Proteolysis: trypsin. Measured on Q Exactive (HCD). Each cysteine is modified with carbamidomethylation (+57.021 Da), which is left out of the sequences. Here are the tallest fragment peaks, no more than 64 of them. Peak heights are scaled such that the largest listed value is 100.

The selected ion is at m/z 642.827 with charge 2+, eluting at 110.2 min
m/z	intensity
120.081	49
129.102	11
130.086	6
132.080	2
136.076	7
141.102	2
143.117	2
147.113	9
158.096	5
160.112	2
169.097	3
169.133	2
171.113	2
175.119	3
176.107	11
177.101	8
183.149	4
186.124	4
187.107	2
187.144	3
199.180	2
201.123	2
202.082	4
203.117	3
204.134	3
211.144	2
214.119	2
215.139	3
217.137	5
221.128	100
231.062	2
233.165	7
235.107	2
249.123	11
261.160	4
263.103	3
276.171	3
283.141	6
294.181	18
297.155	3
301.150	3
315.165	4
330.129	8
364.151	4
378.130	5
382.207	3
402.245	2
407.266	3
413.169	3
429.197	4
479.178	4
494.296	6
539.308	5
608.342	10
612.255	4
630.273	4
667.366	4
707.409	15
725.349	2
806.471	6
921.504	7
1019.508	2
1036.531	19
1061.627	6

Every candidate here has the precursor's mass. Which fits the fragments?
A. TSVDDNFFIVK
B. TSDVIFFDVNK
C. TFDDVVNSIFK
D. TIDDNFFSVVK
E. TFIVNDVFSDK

It's C: TFDDVVNSIFK.

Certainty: confident
Explained peaks:
  221.13 a2
  120.08 imm(F)
  1036.53 y9
  294.18 y2
  707.41 y6
  129.10 y1-H2O
  249.12 b2
  608.34 y5
  147.11 y1
  330.13 int(DDV)
  921.50 y8
  233.17 int(IF-CO)
  494.30 y4
  806.47 y7
  283.14 int(VNS-H2O)
  130.09 y1-NH3
  378.13 int(FDD)
  429.20 int(DDVV)
  315.17 int(NSI)
  364.15 b3
  186.12 int(VN-CO)
  479.18 b4
  261.16 int(IF)
  202.08 int(NS)
  407.27 y3
  276.17 y2-H2O
  263.10 int(FD)
  301.15 int(VNS)
  297.16 int(NSI-H2O)
  1019.51 y9-NH3
  231.06 int(DD)
  201.12 int(SI)
  235.11 int(FD-CO)
  214.12 int(VN)